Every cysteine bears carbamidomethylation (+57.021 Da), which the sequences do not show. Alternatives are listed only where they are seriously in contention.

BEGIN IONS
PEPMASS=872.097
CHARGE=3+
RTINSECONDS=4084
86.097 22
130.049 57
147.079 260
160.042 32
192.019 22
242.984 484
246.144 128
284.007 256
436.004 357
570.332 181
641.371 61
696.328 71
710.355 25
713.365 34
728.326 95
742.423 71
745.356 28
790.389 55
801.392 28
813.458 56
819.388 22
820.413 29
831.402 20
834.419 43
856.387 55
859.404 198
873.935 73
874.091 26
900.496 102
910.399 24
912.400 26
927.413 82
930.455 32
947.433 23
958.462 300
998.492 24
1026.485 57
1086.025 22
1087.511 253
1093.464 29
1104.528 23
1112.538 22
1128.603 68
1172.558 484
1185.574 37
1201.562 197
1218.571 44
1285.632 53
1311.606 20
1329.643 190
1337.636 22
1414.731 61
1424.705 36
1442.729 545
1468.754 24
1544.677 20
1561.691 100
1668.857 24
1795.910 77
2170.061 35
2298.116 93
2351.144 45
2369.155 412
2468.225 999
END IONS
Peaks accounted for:
ion	m/z
y1	147.08
y2	246.14
y8	819.39
y9	947.43
y12	1172.56
y13	1285.63
y21(3+)	745.36
b6	696.33
b7	859.40
b8	958.46
b9	1087.51
b10	1201.56
b11	1329.64
b12	1442.73
b15(2+)	834.42
b16	1795.91
b20	2170.06
b21	2298.12
b22	2369.16
b23	2468.23
y1-NH3	130.05
y16-NH3(2+)	820.41
b12-H2O	1424.71
b12-NH3(2+)	713.37
b14-NH3(2+)	790.39
b22-H2O	2351.14
a7	831.40
a12	1414.73
immonium L/I	86.10
Hits:
1. [Gln->pyro-Glu]-QIRDEAYVENKLPGAQTGTDQAVQ, probability 0.99
PTMs: cyclisation to pyroglutamate on the N-terminus
Chemical formula: C111H176N32O41
Theoretical neutral mass: 2613.2671 Da
Intensity explained: 65%
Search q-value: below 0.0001
Protein: Chaperone SurA (surA, A0A5E6RN62)
Residues: 422-445
Observed mass: 2613.269 Da
Order taken from the database: Q1-R3, D4-A6, P13-A15, T17-D20

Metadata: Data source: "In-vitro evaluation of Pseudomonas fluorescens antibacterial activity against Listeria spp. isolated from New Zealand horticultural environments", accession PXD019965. Sampled organism(s): Pseudomonas fluorescens. Sample conditions: material: cells; medium: BHI broth; time: 24 h growth; extract: whole-cell lysate, tryptic digest. The digest was prepared with trypsin. Run on TripleTOF 6600.